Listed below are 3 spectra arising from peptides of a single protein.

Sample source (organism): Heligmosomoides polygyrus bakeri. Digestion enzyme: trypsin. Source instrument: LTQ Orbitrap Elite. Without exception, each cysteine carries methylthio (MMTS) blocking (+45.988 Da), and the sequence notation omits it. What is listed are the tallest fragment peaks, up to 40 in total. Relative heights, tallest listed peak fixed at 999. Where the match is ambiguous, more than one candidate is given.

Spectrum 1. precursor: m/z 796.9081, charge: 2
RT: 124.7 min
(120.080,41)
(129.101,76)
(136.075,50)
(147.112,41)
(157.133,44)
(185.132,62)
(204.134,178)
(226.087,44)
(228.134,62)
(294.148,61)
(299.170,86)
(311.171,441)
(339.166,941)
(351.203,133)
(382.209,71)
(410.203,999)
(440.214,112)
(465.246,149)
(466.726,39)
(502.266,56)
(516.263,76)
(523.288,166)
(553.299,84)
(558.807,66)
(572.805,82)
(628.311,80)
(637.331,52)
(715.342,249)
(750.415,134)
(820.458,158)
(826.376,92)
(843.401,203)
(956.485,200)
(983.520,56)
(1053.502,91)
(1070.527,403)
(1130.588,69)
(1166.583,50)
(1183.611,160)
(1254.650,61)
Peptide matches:
1. [Gln->pyro-Glu]-QNIALNLQSYNFGK, 99%
Ion assignments:
| m/z | ion |
|---|---|
| 147.112 | y1 |
| 204.134 | y2 |
| 351.203 | y3 |
| 465.246 | y4 |
| 628.311 | y5 |
| 715.342 | y6 |
| 843.401 | y7 |
| 956.485 | y8 |
| 1070.527 | y9 |
| 1183.611 | y10 |
| 1254.650 | y11 |
| 339.166 | b3 |
| 410.203 | b4 |
| 523.288 | b5 |
| 637.331 | b6 |
| 750.415 | b7 |
| 129.101 | y1-H2O |
| 826.376 | y7-NH3 |
| 1053.502 | y9-NH3 |
| 1166.583 | y10-NH3 |
| 311.171 | a3 |
| 382.209 | a4 |
| 228.134 | internal NI |
| 299.170 | internal NIA |
| 120.080 | immonium F |
| 136.075 | immonium Y |

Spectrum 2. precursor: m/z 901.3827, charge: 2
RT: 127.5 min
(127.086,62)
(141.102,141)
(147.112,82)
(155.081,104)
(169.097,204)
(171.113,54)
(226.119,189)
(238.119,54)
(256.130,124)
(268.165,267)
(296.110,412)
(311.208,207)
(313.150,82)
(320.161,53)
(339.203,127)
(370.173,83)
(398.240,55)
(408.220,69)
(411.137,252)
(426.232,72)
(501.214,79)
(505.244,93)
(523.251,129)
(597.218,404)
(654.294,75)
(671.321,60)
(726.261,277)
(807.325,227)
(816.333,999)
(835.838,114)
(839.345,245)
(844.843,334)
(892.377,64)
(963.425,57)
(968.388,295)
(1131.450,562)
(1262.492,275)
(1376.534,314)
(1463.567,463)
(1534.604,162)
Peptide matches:
1. LGPASNMYELEWDCK, 99%
Ion assignments:
| m/z | ion |
|---|---|
| 147.112 | y1 |
| 296.110 | y2 |
| 411.137 | y3 |
| 597.218 | y4 |
| 726.261 | y5 |
| 839.345 | y6 |
| 968.388 | y7 |
| 1131.450 | y8 |
| 1262.492 | y9 |
| 1376.534 | y10 |
| 1463.567 | y11 |
| 1534.604 | y12 |
| 816.333 | y13^2+ |
| 844.843 | y14^2+ |
| 171.113 | b2 |
| 268.165 | b3 |
| 339.203 | b4 |
| 426.232 | b5 |
| 671.321 | b7 |
| 963.425 | b9 |
| 807.325 | y13-H2O^2+ |
| 835.838 | y14-H2O^2+ |
| 408.220 | b5-H2O |
| 523.251 | b6-NH3 |
| 654.294 | b7-NH3 |
| 311.208 | a4 |
| 398.240 | a5 |
| 892.377 | prec-H2O^2+ |
| 127.086 | internal GP-CO |
| 141.102 | internal PA-CO |
| 155.081 | internal GP |
| 169.097 | internal PA |
| 226.119 | internal GPA |
| 238.119 | internal PAS-H2O |
| 256.130 | internal PAS |
| 313.150 | internal GPAS |
| 370.173 | internal PASN |
| 501.214 | internal PASNM |

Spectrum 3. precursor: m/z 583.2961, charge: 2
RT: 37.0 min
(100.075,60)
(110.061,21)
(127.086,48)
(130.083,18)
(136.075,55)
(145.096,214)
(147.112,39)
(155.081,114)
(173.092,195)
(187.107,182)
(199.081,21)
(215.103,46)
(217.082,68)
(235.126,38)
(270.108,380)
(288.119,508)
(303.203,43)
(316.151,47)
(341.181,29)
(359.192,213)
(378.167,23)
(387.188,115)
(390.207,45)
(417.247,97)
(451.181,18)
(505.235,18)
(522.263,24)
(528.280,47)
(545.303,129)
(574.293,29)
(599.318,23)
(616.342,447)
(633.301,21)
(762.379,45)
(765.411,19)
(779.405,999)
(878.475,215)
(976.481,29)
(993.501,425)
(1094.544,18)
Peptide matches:
1. ATDVYAQNGVK, 99%
Ion assignments:
| m/z | ion |
|---|---|
| 147.112 | y1 |
| 303.203 | y3 |
| 417.247 | y4 |
| 545.303 | y5 |
| 616.342 | y6 |
| 779.405 | y7 |
| 390.207 | y7^2+ |
| 878.475 | y8 |
| 993.501 | y9 |
| 1094.544 | y10 |
| 173.092 | b2 |
| 288.119 | b3 |
| 387.188 | b4 |
| 528.280 | y5-NH3 |
| 599.318 | y6-NH3 |
| 762.379 | y7-NH3 |
| 976.481 | y9-NH3 |
| 155.081 | b2-H2O |
| 270.108 | b3-H2O |
| 145.096 | a2 |
| 359.192 | a4 |
| 574.293 | prec-H2O^2+ |
| 187.107 | internal DV-CO |
| 215.103 | internal DV |
| 217.082 | internal TD |
| 316.151 | internal TDV |
| 378.167 | internal DVY |
| 136.075 | immonium Y |

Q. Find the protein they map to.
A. Venom allergen/ancylostoma secreted protein-like 3 isoform 1 (G4XWX0).

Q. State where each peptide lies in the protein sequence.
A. QNIALNLQSYNFGK (48-61), LGPASNMYELEWDCK (64-78), ATDVYAQNGVK (94-104).

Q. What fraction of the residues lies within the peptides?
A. Of 469 residues, they cover 40 (9%).